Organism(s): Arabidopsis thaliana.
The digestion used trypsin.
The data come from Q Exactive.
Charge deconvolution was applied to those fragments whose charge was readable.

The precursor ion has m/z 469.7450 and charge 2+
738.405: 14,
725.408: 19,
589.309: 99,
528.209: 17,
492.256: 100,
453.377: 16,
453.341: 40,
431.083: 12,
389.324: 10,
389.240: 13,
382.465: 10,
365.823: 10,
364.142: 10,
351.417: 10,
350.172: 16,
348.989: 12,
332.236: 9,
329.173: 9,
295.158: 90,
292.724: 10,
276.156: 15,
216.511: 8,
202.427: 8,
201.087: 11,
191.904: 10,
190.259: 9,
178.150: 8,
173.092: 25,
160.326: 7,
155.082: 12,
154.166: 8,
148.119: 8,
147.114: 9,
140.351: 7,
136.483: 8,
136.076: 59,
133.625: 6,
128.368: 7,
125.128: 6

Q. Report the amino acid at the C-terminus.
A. Residue: lysine (K).

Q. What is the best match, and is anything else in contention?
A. AESVYIEK (highly likely)

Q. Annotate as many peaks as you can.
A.
* 136.076 = imm Y
* 147.114 = y1
* 173.092 = a2
* 201.087 = b2
* 276.156 = y2
* 389.240 = y3
* 738.405 = y6